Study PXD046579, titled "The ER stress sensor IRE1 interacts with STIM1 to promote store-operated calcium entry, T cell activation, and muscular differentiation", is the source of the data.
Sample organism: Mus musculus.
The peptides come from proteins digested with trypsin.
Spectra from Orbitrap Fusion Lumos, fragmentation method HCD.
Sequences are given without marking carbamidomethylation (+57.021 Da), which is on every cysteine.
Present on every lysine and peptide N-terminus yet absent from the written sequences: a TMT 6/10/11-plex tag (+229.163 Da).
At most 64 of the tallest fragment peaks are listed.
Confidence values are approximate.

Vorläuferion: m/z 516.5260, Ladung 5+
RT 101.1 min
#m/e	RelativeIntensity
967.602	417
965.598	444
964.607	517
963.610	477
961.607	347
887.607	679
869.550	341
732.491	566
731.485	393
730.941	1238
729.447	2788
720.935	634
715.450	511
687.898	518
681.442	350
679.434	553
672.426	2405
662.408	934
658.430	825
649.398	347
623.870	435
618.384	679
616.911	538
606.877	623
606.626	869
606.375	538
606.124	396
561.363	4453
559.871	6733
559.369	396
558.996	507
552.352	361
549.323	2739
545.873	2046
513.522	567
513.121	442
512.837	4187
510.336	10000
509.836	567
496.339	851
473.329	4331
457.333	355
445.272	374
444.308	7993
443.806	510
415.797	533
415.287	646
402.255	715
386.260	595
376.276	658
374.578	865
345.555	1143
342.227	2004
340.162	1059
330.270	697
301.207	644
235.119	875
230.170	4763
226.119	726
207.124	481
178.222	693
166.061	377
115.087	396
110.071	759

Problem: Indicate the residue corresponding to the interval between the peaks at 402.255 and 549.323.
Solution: With a residue mass of 147.068, phenylalanine (F) matches the gap of 147.068.

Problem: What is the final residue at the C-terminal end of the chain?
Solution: Lysine, K.

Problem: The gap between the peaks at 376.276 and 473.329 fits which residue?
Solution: The observed gap, 97.053, agrees with the residue mass of proline (P), 97.053.

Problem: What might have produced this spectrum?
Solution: ATFIKVPQNPHGKPK (confident, 99%)

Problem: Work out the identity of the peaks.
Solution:
- y1, 376.276
- y2, 473.329
- y3++, 415.797
- y4, 887.607
- y4++, 444.308
- y5++, 512.837
- y5+++, 342.227
- y6++, 561.363
- y6+++, 374.578
- y7++, 618.384
- y9++, 730.941
- b1, 301.207
- b2, 402.255
- b3, 549.323
- b4, 662.408
- b5++, 510.336
- b6++, 559.871
- b8++, 672.426
- b9++, 729.447
- b9-NH3++, 720.935
- p-NH3^5, 513.121
- internal-PH-CO, 207.124
- internal-PQ, 226.119
- internal-PH, 235.119
- internal-PQN, 340.162
- internal-GK, 415.287
- internal-KV, 457.333
- internal-PHGK, 649.398
- imm(H), 110.071
- intact tag, 230.170

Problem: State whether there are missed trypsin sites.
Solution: No cut occurred after K5, so the count is 1.

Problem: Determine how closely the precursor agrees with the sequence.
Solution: Computed m/z 516.5259, giving +0.2 ppm error.

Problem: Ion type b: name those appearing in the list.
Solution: b1, b2, b3, b4, b5, b6, b8 and b9.